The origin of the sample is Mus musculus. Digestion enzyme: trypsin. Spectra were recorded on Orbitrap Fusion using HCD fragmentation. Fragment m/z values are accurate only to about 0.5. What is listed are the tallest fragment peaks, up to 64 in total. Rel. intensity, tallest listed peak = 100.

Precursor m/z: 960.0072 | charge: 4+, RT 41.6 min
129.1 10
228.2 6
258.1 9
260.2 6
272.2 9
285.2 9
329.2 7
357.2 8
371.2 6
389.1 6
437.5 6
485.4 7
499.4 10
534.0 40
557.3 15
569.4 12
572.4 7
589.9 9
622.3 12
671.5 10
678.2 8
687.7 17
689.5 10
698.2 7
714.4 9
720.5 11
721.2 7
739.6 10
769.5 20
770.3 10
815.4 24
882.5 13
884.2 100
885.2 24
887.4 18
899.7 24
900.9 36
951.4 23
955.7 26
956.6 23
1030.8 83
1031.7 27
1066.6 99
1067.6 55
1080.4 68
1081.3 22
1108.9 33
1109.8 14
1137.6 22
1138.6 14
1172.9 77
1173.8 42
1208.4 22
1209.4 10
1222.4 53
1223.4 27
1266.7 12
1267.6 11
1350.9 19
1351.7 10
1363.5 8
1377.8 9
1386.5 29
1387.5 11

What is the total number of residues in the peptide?
The peptide is 36 residues long.

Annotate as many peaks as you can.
{"y1-18": 129.1, "y3": 371.2, "b7^2": 389.1, "b8^2": 437.5, "y10^2": 534.0, "y11^2": 569.4, "b12^2": 671.5, "b19^3": 687.7, "y13^2": 698.2, "b21^3": 739.6, "y7": 769.5, "y7 M+1": 770.3, "b23^3": 815.4, "y8": 882.5, "b16^2": 884.2, "b25^3": 900.9, "parent-18^4": 955.7, "b19^2": 1030.8, "y10": 1066.6, "y10 M+1": 1067.6, "b20^2": 1080.4, "b21^2": 1108.9, "y11": 1137.6, "y11 M+1": 1138.6, "b22^2": 1172.9, "y34^3": 1208.4, "b23^2": 1222.4, "y12": 1266.7, "y12 M+1": 1267.6, "b25^2": 1350.9, "b26^2": 1386.5}

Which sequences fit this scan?
  TNRPLPPPPSQRPAEQPPVVGQVQEAPSIGLNNSHK - firm, 99%